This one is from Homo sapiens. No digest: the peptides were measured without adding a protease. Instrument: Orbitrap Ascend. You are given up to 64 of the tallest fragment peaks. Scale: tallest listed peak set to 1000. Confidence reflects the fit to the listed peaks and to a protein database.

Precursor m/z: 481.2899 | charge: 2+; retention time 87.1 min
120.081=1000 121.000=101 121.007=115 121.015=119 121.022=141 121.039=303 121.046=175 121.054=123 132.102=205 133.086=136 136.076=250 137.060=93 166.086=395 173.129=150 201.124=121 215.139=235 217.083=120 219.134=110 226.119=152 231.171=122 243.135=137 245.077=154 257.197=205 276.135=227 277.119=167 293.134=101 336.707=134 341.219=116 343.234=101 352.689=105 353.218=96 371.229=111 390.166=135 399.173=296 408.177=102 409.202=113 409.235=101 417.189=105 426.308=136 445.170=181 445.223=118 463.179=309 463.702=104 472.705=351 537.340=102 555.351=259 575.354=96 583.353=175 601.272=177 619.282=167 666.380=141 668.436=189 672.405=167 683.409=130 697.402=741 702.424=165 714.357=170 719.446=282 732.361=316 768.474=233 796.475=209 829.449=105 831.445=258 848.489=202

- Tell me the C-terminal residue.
  F (phenylalanine).

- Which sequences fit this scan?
  IEKIALQF
Certainty: very high, 99%

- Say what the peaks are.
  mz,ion
120.081,imm(F)
166.086,y1
215.139,a2
243.135,b2
276.135,y2-18
277.119,y2-17
343.234,a3
353.218,b3-18
371.229,b3
426.308,KIAL internal
537.340,b5-18
555.351,b5
668.436,b6
702.424,y6-17
719.446,y6
848.489,y7